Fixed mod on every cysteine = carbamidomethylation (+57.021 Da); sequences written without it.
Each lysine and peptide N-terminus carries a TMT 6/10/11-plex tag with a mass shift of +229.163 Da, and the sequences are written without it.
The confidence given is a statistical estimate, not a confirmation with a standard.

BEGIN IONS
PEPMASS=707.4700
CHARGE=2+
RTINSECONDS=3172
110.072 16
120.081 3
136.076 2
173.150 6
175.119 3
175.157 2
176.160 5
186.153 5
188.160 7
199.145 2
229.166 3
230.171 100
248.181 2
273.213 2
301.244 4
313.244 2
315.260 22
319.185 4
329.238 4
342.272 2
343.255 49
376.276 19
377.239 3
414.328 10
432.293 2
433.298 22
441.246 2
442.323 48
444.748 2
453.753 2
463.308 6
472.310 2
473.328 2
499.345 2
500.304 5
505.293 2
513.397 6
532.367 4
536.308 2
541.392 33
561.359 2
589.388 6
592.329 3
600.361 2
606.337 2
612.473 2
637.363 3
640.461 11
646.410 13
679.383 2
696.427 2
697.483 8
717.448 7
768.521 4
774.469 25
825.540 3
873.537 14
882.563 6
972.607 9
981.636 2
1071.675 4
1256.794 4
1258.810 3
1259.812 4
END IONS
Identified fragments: y1 +K (376.276) | y2 +G (433.298) | y3 +V (532.367) | y4 +G (589.388) | y5 +G (646.410) | y6 +A (717.448) | y7 +G (774.469) | y8 +V (873.537) | y9 +V (972.607) | y10 +V (1071.675) | b1 +L (343.255) | b2 +V (442.323) | b3 +V (541.392) | b4 +V (640.461) | b5 +G (697.483) | b6 +A (768.521) | b7 +G (825.540) | b8 +G (882.563) | b9 +V (981.636) | a1 (315.260) | a2 (414.328) | a3 (513.397) | int(VV) (199.145) | whole tag (230.171)
Best match: LVVVGAGGVGK - 0.90
Theoretical neutral mass: 1412.9121 Da; Share of listed intensity explained: 76%; Backbone bonds with an ion: 10 of 10; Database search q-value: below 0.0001; Order not shown by the fragments: none

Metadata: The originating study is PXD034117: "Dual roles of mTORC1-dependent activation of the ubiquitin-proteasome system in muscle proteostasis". Biological source: Mus musculus. Recorded for this sample: material: skeletal muscle. Peptides were generated by digestion with trypsin. Instrument for these spectra: Q Exactive HF.